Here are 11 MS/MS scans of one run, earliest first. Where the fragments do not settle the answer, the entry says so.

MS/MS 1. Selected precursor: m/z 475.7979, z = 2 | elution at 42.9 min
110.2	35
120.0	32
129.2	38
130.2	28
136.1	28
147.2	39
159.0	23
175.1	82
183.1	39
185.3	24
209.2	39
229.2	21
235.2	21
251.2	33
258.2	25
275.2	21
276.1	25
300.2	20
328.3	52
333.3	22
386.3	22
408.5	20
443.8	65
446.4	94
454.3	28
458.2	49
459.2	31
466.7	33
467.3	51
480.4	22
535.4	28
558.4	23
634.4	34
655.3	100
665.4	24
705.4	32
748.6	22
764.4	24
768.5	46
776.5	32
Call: (+26.02)-RLPAAVAAR
Est. probability: 0.75
Labelled peaks:
110.2	35	none
120.0	32	none
129.2	38	none
130.2	28	none
136.1	28	none
147.2	39	none
159.0	23	none
175.1	82	y1
183.1	39	b1
185.3	24	none
209.2	39	none
229.2	21	none
235.2	21	none
251.2	33	none
258.2	25	none
275.2	21	none
276.1	25	none
300.2	20	y3-17
328.3	52	y7^2+
333.3	22	none
386.3	22	none
408.5	20	none
443.8	65	none
446.4	94	none
454.3	28	none
458.2	49	none
459.2	31	none
466.7	33	p-18^2+
467.3	51	none
480.4	22	none
535.4	28	b5
558.4	23	y6
634.4	34	b6
655.3	100	y7
665.4	24	none
705.4	32	b7
748.6	22	none
764.4	24	none
768.5	46	y8
776.5	32	b8

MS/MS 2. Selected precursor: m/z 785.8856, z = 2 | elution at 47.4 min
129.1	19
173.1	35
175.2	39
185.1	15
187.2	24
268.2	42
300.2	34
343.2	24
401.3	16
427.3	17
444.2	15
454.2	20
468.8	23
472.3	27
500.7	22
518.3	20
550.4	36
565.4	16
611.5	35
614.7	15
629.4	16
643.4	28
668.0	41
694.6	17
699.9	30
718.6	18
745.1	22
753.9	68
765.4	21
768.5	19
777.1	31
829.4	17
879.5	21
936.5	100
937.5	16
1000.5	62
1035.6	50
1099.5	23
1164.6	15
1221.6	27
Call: ATLGEVGNAEH(+57.02)M(+15.99)LR
Est. probability: 0.70
Labelled peaks:
129.1	19	none
173.1	35	b2
175.2	39	y1
185.1	15	none
187.2	24	none
268.2	42	b3-18
300.2	34	none
343.2	24	b4
401.3	16	none
427.3	17	none
444.2	15	a5
454.2	20	b5-18
468.8	23	none
472.3	27	b5
500.7	22	y8^2+
518.3	20	none
550.4	36	y9^2+
565.4	16	none
611.5	35	none
614.7	15	y10^2+
629.4	16	y4
643.4	28	y11^2+
668.0	41	none
694.6	17	none
699.9	30	y12^2+
718.6	18	none
745.1	22	none
753.9	68	none
765.4	21	none
768.5	19	none
777.1	31	p-18^2+
829.4	17	y6
879.5	21	none
936.5	100	none
937.5	16	none
1000.5	62	y8
1035.6	50	none
1099.5	23	y9
1164.6	15	none
1221.6	27	none

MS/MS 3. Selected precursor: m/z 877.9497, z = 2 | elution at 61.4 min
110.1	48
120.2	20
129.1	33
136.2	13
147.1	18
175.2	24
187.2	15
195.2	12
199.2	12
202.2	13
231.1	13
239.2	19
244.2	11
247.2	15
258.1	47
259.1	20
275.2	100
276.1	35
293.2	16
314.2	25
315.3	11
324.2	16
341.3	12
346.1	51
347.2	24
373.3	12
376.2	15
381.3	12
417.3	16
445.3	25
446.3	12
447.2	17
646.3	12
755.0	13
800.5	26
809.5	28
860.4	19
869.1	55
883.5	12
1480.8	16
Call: HHTAAQLIN(+0.98)GFNFQR
Est. probability: 0.30
Alternatives: HHTAAQLINGFNFQR picked at isotope +1 (confidence 0.30)
Labelled peaks, assuming the first:
110.1	48	none
120.2	20	imm. F
129.1	33	none
136.2	13	none
147.1	18	none
175.2	24	y1
187.2	15	none
195.2	12	none
199.2	12	none
202.2	13	none
231.1	13	none
239.2	19	none
244.2	11	none
247.2	15	a2
258.1	47	none
259.1	20	none
275.2	100	b2
276.1	35	none
293.2	16	none
314.2	25	none
315.3	11	none
324.2	16	none
341.3	12	none
346.1	51	none
347.2	24	none
373.3	12	none
376.2	15	b3
381.3	12	none
417.3	16	none
445.3	25	none
446.3	12	none
447.2	17	b4
646.3	12	b6
755.0	13	none
800.5	26	y14-18^2+
809.5	28	y14^2+
860.4	19	none
869.1	55	p-18^2+
883.5	12	y7
1480.8	16	y13

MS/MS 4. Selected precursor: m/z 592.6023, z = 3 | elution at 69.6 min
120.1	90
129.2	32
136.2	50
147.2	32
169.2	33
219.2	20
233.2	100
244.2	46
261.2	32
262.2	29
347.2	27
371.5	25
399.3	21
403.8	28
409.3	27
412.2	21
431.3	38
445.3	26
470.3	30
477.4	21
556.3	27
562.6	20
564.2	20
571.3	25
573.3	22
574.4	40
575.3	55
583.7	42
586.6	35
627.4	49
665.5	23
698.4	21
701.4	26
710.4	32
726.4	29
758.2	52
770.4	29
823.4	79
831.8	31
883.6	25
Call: LFGHMM(+31.99)GM(+15.99)PVAFFDK
Est. probability: 0.55
Alternatives: LFGHM(+31.99)MGM(+15.99)PVAFFDK (confidence 0.25); LFGHM(+15.99)M(+31.99)GMPVAFFDK (confidence 0.05)
Labelled peaks, assuming the first:
120.1	90	imm. F
129.2	32	y1-18
136.2	50	none
147.2	32	y1
169.2	33	none
219.2	20	none
233.2	100	a2
244.2	46	none
261.2	32	b2
262.2	29	y2
347.2	27	none
371.5	25	none
399.3	21	none
403.8	28	none
409.3	27	y3
412.2	21	y7^2+
431.3	38	none
445.3	26	none
470.3	30	none
477.4	21	b8^2+
556.3	27	y4
562.6	20	none
564.2	20	none
571.3	25	none
573.3	22	none
574.4	40	none
575.3	55	b10^2+
583.7	42	none
586.6	35	p-18^3+
627.4	49	y5
665.5	23	none
698.4	21	none
701.4	26	none
710.4	32	none
726.4	29	y6
758.2	52	b13^2+ or y13^2+
770.4	29	none
823.4	79	y7
831.8	31	y14^2+
883.6	25	none

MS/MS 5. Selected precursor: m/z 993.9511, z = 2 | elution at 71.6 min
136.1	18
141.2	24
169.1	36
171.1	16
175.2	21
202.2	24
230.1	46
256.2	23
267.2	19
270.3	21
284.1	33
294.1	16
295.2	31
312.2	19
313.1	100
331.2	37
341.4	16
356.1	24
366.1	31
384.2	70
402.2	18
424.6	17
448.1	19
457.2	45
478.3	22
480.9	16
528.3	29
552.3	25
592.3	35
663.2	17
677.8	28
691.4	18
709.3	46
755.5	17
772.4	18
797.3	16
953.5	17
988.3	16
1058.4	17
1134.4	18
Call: N(+0.98)NTAPAPWTYDNIAYM(+15.99)K
Est. probability: 0.80
Alternatives: NN(+0.98)TAPAPWTYDNIAYM(+15.99)K (confidence 0.20)
Labelled peaks, assuming the first:
136.1	18	imm. Y
141.2	24	none
169.1	36	none
171.1	16	none
175.2	21	none
202.2	24	a2
230.1	46	b2
256.2	23	none
267.2	19	none
270.3	21	none
284.1	33	none
294.1	16	y2
295.2	31	none
312.2	19	none
313.1	100	b3-18
331.2	37	b3
341.4	16	none
356.1	24	none
366.1	31	none
384.2	70	b4-18
402.2	18	b4
424.6	17	none
448.1	19	none
457.2	45	y3
478.3	22	none
480.9	16	none
528.3	29	y4
552.3	25	b6-18
592.3	35	none
663.2	17	none
677.8	28	none
691.4	18	none
709.3	46	y11^2+
755.5	17	y6
772.4	18	none
797.3	16	none
953.5	17	none
988.3	16	none
1058.4	17	none
1134.4	18	y9

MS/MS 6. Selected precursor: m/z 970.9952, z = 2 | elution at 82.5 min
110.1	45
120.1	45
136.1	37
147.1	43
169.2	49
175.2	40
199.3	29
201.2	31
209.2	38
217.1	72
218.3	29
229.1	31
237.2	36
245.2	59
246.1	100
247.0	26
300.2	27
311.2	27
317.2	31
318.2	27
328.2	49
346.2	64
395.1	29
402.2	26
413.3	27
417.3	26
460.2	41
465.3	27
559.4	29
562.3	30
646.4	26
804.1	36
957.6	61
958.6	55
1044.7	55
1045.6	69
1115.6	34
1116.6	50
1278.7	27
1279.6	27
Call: MNAPFTYASPTLSVEALK picked at isotope +1
Est. probability: 0.99
Labelled peaks:
110.1	45	none
120.1	45	imm. F
136.1	37	imm. Y
147.1	43	y1
169.2	49	none
175.2	40	none
199.3	29	none
201.2	31	none
209.2	38	none
217.1	72	none
218.3	29	none
229.1	31	b2-17
237.2	36	none
245.2	59	none
246.1	100	b2
247.0	26	none
300.2	27	b3-17
311.2	27	none
317.2	31	b3
318.2	27	none
328.2	49	none
346.2	64	none
395.1	29	none
402.2	26	none
413.3	27	none
417.3	26	none
460.2	41	y4
465.3	27	none
559.4	29	y5
562.3	30	none
646.4	26	y6
804.1	36	none
957.6	61	y9
958.6	55	none
1044.7	55	y10
1045.6	69	none
1115.6	34	y11
1116.6	50	none
1278.7	27	y12
1279.6	27	y12 isotope

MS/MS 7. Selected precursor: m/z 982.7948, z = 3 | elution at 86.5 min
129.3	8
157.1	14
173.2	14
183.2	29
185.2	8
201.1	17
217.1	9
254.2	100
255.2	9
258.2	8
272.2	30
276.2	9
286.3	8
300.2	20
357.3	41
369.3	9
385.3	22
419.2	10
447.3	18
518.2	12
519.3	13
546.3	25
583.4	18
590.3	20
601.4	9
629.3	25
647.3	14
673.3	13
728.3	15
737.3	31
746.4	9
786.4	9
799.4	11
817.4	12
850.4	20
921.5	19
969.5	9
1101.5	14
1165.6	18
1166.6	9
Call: VTAIPSDFVTVASTETC(+57.02)PFAIM(+15.99)ANEEK picked at isotope +2
Est. probability: 0.75
Alternatives: VTAIPSDFITVASTESC(+57.02)PFAIM(+15.99)ANEEK picked at isotope +2 (confidence 0.15)
Labelled peaks, assuming the first:
129.3	8	none
157.1	14	none
173.2	14	a2
183.2	29	b2-18
185.2	8	none
201.1	17	b2
217.1	9	none
254.2	100	b3-18
255.2	9	none
258.2	8	y2-18
272.2	30	b3
276.2	9	y2
286.3	8	none
300.2	20	none
357.3	41	a4
369.3	9	y6^2+
385.3	22	b4
419.2	10	none
447.3	18	none
518.2	12	none
519.3	13	y4
546.3	25	none
583.4	18	y10^2+
590.3	20	y5
601.4	9	b12^2+
629.3	25	none
647.3	14	none
673.3	13	none
728.3	15	none
737.3	31	y6
746.4	9	none
786.4	9	none
799.4	11	none
817.4	12	none
850.4	20	y7
921.5	19	y8
969.5	9	none
1101.5	14	none
1165.6	18	y10
1166.6	9	y10 isotope

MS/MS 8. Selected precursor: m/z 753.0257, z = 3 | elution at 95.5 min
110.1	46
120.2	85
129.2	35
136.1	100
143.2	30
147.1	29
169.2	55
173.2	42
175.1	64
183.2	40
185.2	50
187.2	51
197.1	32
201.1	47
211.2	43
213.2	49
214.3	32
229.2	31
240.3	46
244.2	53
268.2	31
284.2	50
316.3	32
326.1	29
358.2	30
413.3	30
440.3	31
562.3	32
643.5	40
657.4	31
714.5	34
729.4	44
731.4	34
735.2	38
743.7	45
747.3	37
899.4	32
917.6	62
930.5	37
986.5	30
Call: APDLM(+15.99)IDGEMHGDAALVESIR picked at isotope +1
Est. probability: 0.30
Alternatives: APDLMIDGEM(+15.99)HGDAALVESIR picked at isotope +1 (confidence 0.10)
Labelled peaks, assuming the first:
110.1	46	imm. H
120.2	85	none
129.2	35	none
136.1	100	none
143.2	30	none
147.1	29	none
169.2	55	b2
173.2	42	none
175.1	64	y1
183.2	40	none
185.2	50	none
187.2	51	none
197.1	32	none
201.1	47	none
211.2	43	none
213.2	49	none
214.3	32	none
229.2	31	none
240.3	46	none
244.2	53	none
268.2	31	none
284.2	50	b3
316.3	32	none
326.1	29	none
358.2	30	y3-17
413.3	30	none
440.3	31	none
562.3	32	none
643.5	40	none
657.4	31	b6
714.5	34	y13^2+
729.4	44	none
731.4	34	none
735.2	38	none
743.7	45	none
747.3	37	none
899.4	32	none
917.6	62	none
930.5	37	y17^2+
986.5	30	none

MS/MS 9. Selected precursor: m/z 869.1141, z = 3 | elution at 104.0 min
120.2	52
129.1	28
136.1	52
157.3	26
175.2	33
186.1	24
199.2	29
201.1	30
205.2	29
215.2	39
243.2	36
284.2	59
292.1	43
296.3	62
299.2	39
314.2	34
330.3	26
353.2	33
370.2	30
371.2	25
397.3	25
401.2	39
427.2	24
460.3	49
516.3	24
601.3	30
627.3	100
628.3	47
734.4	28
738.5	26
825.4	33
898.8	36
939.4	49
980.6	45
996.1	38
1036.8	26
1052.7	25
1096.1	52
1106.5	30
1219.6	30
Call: LANAYLYSVDDLQ(+0.98)SIISHNLAQR
Est. probability: 0.40
Labelled peaks:
120.2	52	none
129.1	28	none
136.1	52	imm. Y
157.3	26	a2 or y1-18
175.2	33	y1
186.1	24	b4^2+
199.2	29	none
201.1	30	none
205.2	29	none
215.2	39	none
243.2	36	none
284.2	59	none
292.1	43	none
296.3	62	none
299.2	39	b3
314.2	34	none
330.3	26	none
353.2	33	b4-17
370.2	30	b4
371.2	25	none
397.3	25	none
401.2	39	none
427.2	24	none
460.3	49	none
516.3	24	b5-17
601.3	30	y5
627.3	100	none
628.3	47	none
734.4	28	b13^2+
738.5	26	y6
825.4	33	y7
898.8	36	y16^2+
939.4	49	none
980.6	45	y17^2+
996.1	38	none
1036.8	26	y18^2+
1052.7	25	none
1096.1	52	none
1106.5	30	none
1219.6	30	none

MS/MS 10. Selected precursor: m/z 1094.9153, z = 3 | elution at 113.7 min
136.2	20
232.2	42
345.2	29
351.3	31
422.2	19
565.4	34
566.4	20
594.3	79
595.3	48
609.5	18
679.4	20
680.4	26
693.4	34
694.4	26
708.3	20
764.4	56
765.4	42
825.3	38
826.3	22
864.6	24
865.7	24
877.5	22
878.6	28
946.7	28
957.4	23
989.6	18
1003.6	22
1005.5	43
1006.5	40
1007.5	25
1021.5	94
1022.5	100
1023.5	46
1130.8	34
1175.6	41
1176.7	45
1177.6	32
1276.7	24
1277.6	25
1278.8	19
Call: ILDAM(+15.99)MHPVPPGVAGDLYLTGIQLAQGYLGR
Est. probability: 0.55
Alternatives: ILDAMM(+15.99)HPVPPGVAGDLYLTGIQLAQGYLGR (confidence 0.35)
Labelled peaks, assuming the first:
136.2	20	imm. Y
232.2	42	y2
345.2	29	y3
351.3	31	none
422.2	19	none
565.4	34	y5
566.4	20	none
594.3	79	none
595.3	48	none
609.5	18	none
679.4	20	none
680.4	26	none
693.4	34	y6
694.4	26	none
708.3	20	none
764.4	56	y7
765.4	42	none
825.3	38	none
826.3	22	none
864.6	24	none
865.7	24	none
877.5	22	y8
878.6	28	none
946.7	28	none
957.4	23	none
989.6	18	none
1003.6	22	none
1005.5	43	y9
1006.5	40	none
1007.5	25	none
1021.5	94	none
1022.5	100	none
1023.5	46	none
1130.8	34	none
1175.6	41	y11
1176.7	45	none
1177.6	32	none
1276.7	24	y12
1277.6	25	none
1278.8	19	none

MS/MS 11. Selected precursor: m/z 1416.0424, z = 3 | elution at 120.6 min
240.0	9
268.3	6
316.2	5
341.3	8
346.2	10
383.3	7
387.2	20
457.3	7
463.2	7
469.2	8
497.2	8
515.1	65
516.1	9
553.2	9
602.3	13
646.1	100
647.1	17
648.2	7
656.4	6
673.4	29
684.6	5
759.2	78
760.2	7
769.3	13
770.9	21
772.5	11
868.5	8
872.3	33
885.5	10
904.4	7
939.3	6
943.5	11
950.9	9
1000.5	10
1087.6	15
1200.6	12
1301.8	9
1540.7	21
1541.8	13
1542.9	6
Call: C(+39.99)GDAQMLLAEEQTQLAHLNNTAVTIPAATLSDLVAQQAQK
Est. probability: 0.40
Labelled peaks:
240.0	9	none
268.3	6	none
316.2	5	b3
341.3	8	none
346.2	10	y3
383.3	7	none
387.2	20	b4
457.3	7	y4-17
463.2	7	none
469.2	8	none
497.2	8	b5-18
515.1	65	b5
516.1	9	b5 isotope
553.2	9	none
602.3	13	y5
646.1	100	b6
647.1	17	b6 isotope
648.2	7	none
656.4	6	none
673.4	29	y6
684.6	5	none
759.2	78	b7
760.2	7	b7 isotope
769.3	13	none
770.9	21	y15^2+
772.5	11	y7
868.5	8	y8-17
872.3	33	b8
885.5	10	y8
904.4	7	none
939.3	6	none
943.5	11	b9
950.9	9	none
1000.5	10	y9
1087.6	15	y10
1200.6	12	y11
1301.8	9	y12
1540.7	21	y15
1541.8	13	y15 isotope
1542.9	6	none

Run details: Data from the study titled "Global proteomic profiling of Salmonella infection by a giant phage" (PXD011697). The study asks whether mass spectrometry can characterise the proteome of the giant Salmonella phage SPN3US during liquid infection of Salmonella Typhimurium. Cultures were infected with phage or mock-infected with buffer and sampled at several time points after infection. Whole-cell proteins were separated by SDS-PAGE and each lane was cut into slices for LC-MS/MS. Sample details: organism: Salmonella enterica serovar Typhimurium; material: cells; medium: M9CA medium with glucose. Protease used: trypsin. MS instrument: Orbitrap Fusion Lumos. Fragment m/z values are accurate only to about 0.5.